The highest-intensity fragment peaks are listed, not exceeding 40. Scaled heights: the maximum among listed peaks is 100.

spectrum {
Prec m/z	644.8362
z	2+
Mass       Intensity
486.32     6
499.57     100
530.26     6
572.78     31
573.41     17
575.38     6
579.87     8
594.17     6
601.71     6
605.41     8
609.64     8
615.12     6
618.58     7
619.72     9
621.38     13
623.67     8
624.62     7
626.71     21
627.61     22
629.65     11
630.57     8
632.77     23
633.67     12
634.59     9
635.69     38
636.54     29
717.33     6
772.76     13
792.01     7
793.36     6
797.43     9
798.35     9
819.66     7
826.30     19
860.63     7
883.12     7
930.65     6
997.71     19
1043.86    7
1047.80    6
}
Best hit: GSFPQEAAAAIAR [high]
Modifications: none; Error: +0.5 ppm
Assigned peaks:
499.57  y_10^2 or b_5-H2O
572.78  y_6
618.58  a_6
626.71  y_7-NH3
635.69  prec-H2O^2
772.76  y_8
930.65  b_10
997.71  y_10
1043.86  b_11

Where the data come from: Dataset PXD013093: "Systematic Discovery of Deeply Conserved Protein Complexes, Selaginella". This sample is of Selaginella moellendorffii origin. Conditions of this sample: run type: fraction series; material: green tissue; extract: native protein extract, size exclusion chromatography; fraction: SEC fraction 20. Enzyme used for proteolysis: trypsin. The instrument in this experiment was Orbitrap Fusion Lumos. Fragment tolerance: 0.5 m/z.